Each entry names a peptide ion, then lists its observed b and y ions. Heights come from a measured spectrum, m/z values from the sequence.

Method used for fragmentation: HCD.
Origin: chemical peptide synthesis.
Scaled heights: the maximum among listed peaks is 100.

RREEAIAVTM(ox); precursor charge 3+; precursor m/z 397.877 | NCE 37
- 157.108/2 (b2^2)
- 166.053/66 (y1)
- 221.630/5 (b3^2)
- 267.101/15 (y2)
- 286.151/42 (b4^2)
- 313.210/4 (b2)
- 321.670/48 (b5^2)
- 378.212/77 (b6^2)
- 413.730/100 (b7^2)
- 442.252/2 (b3)
- 463.264/10 (b8^2)
- 571.295/2 (b4)
- 642.332/10 (b5)
- 755.416/15 (b6)
- 826.453/22 (b7)
- 925.521/1 (b8)

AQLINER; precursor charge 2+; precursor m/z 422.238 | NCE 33
- 175.119/22 (y1)
- 200.103/44 (b2)
- 304.162/4 (y2)
- 313.187/5 (b3)
- 418.204/25 (y3)
- 531.289/45 (y4)
- 644.373/100 (y5)
- 772.431/2 (y6)

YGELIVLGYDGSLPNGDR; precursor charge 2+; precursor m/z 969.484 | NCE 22
- 350.135/13 (b3)
- 463.219/19 (b4)
- 558.263/51 (y5)
- 576.303/21 (b5)
- 671.347/9 (y6)
- 675.371/38 (b6)
- 788.455/34 (b7)
- 815.401/13 (y8)
- 845.477/11 (b8)
- 930.428/24 (y9)
- 1008.540/9 (b9)
- 1093.491/21 (y10)
- 1123.567/4 (b10)
- 1150.512/100 (y11)
- 1263.596/53 (y12)
- 1362.665/51 (y13)
- 1380.705/12 (b13)
- 1475.749/8 (y14)

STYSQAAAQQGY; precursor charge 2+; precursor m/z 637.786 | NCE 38
- 182.081/100 (y1)
- 189.087/18 (b2)
- 239.103/51 (y2)
- 352.150/8 (b3)
- 367.161/18 (y3)
- 439.182/11 (b4)
- 495.220/4 (y4)
- 567.241/6 (b5)
- 637.294/2 (y6)
- 638.278/15 (b6)
- 709.315/9 (b7)
- 780.352/2 (b8)

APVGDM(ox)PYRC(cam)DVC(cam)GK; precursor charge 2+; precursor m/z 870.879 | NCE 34
- 147.113/21 (y1)
- 169.097/88 (b2)
- 204.134/68 (y2)
- 268.166/16 (b3)
- 325.187/9 (b4)
- 364.165/100 (y3)
- 440.214/23 (b5)
- 463.233/37 (y4)
- 577.758/6 (y9^2)
- 578.260/8 (y5)
- 587.249/9 (b6)
- 639.766/15 (b11^2)
- 651.275/19 (y10^2)
- 737.300/13 (y12^2)
- 738.291/12 (y6)
- 786.834/11 (y13^2)
- 835.360/18 (y14^2)
- 894.392/12 (y7)
- 1057.455/5 (y8)
- 1154.508/72 (y9)
- 1278.524/26 (b11)
- 1301.544/11 (y10)
- 1377.593/10 (b12)
- 1473.592/17 (y12)
- 1572.660/11 (y13)

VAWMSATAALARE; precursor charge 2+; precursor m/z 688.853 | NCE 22
- 171.113/6 (b2)
- 357.192/15 (b3)
- 375.199/18 (y3)
- 559.320/18 (y5)
- 575.265/15 (b5)
- 603.800/100 (y11^2)
- 630.357/30 (y6)
- 639.319/9 (y12^2)
- 747.349/9 (b7)
- 802.442/33 (y8)
- 818.387/9 (b8)
- 1002.508/6 (b10)
- 1020.514/21 (y10)
- 1206.594/6 (y11)

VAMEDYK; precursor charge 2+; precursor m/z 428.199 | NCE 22
- 147.113/2 (y1)
- 171.113/38 (b2)
- 302.153/2 (b3)
- 310.176/20 (y2)
- 343.147/7 (y5^2)
- 378.665/2 (y6^2)
- 425.203/3 (y3)
- 546.223/4 (b5)
- 554.246/12 (y4)
- 685.286/100 (y5)
- 756.323/73 (y6)

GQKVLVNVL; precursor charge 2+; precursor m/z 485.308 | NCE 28
- 132.102/40 (y1)
- 186.087/14 (b2)
- 231.170/26 (y2)
- 314.182/6 (b3)
- 345.213/5 (y3)
- 370.227/18 (b7^2)
- 413.251/20 (b4)
- 419.761/8 (b8^2)
- 444.282/2 (y4)
- 526.335/26 (b5)
- 625.403/40 (b6)
- 739.446/100 (b7)
- 784.529/9 (y7)
- 838.515/22 (b8)

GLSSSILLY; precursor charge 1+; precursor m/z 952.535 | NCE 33
- 171.113/46 (b2)
- 182.081/10 (y1)
- 258.145/90 (b3)
- 295.165/38 (y2)
- 345.177/29 (b4)
- 408.249/4 (y3)
- 432.209/71 (b5)
- 545.293/100 (b6)
- 658.377/46 (b7)
- 771.461/8 (b8)

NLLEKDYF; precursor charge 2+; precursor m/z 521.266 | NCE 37
- 166.086/100 (y1)
- 228.134/82 (b2)
- 329.150/20 (y2)
- 341.218/29 (b3)
- 407.703/15 (y6^2)
- 470.261/5 (b4)
- 572.271/75 (y4)
- 701.314/41 (y5)
- 713.383/12 (b6)
- 814.398/26 (y6)

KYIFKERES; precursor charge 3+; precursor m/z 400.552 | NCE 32
- 292.166/4 (b2)
- 324.669/3 (y5^2)
- 391.194/3 (y3)
- 398.203/28 (y6^2)
- 405.250/5 (b3)
- 454.745/19 (y7^2)
- 520.236/9 (y4)
- 536.277/37 (y8^2)
- 648.331/13 (y5)
- 795.400/100 (y6)
- 908.484/14 (y7)

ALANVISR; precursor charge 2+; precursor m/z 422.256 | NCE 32
- 175.119/9 (y1)
- 185.128/37 (b2)
- 256.166/3 (b3)
- 262.151/12 (y2)
- 375.235/26 (y3)
- 474.303/17 (y4)
- 588.346/39 (y5)
- 659.383/100 (y6)
- 772.468/3 (y7)

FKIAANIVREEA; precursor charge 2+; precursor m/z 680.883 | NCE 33
- 276.171/73 (b2)
- 389.255/39 (b3)
- 460.292/9 (b4)
- 504.241/11 (y4)
- 531.329/5 (b5)
- 571.838/2 (b10^2)
- 603.310/17 (y5)
- 607.349/16 (y11^2)
- 636.359/5 (b11^2)
- 645.372/3 (b6)
- 716.394/9 (y6)
- 758.456/2 (b7)
- 830.437/30 (y7)
- 901.474/49 (y8)
- 972.511/100 (y9)
- 1085.595/95 (y10)

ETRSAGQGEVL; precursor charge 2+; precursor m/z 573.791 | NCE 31
- 132.102/9 (y1)
- 231.170/21 (y2)
- 394.188/7 (b8^2)
- 458.710/5 (b9^2)
- 509.270/7 (y10^2)
- 545.268/4 (b5)
- 602.289/4 (b6)
- 730.348/22 (b7)
- 787.369/21 (b8)
- 916.412/100 (b9)
- 1015.480/10 (b10)